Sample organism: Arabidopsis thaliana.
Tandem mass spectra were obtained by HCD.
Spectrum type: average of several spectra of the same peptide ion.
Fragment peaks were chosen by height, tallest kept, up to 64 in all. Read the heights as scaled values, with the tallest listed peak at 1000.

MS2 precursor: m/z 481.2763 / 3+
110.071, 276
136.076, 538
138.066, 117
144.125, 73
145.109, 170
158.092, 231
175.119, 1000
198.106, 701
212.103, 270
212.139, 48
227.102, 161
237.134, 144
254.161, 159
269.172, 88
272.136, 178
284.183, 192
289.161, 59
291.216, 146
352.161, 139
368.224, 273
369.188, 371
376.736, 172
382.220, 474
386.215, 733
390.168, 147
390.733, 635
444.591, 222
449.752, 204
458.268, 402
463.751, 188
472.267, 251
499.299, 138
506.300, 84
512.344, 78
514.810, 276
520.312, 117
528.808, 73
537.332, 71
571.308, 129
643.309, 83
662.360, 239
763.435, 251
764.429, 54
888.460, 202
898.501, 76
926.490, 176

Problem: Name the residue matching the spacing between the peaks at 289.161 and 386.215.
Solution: The gap is 97.054, which matches proline (P), residue mass 97.053.

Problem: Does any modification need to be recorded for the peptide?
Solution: Yes. Mods: an iTRAQ 4-plex tag on the N-terminus.

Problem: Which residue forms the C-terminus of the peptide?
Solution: Arginine (R).

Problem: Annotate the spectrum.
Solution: 175.119 = y1+ +R | 289.161 = y2+ +N | 386.215 = y3+ +P | 499.299 = y4+ +I | 662.360 = y5+ +Y | 888.460 = y7+ +PE | 571.308 = y9++ +PR | 390.733 = b5++ | 472.267 = b6++ +Y | 528.808 = b7++ +I | 158.092 = y1-NH3+ | 272.136 = y2-NH3+ | 369.188 = y3-NH3+ | 537.332 = b3-NH3+ | 269.172 = b3-NH3++ | 763.435 = b5-NH3+ | 382.220 = b5-NH3++ | 926.490 = b6-NH3+ | 463.751 = b6-NH3++ | 212.103 = int(PN) | 227.102 = int(PE) | 254.161 = int(PR) | 390.168 = int(PEY) | 136.076 = immonium Y | 145.109 = intact tag | 764.429 = b5-NH3+ isotope

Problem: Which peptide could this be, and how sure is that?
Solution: (+144.10)-RPRPEYIPNR
Match confidence: 99%

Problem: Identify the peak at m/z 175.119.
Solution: m/z 175.119, ion y1+, the last residue (R), charge 1+.

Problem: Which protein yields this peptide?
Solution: 2-isopropylmalate synthase 1, chloroplastic (IPMS1, Q9LPR4), residues 73 to 82.

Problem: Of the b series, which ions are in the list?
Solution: b5, b6 and b7.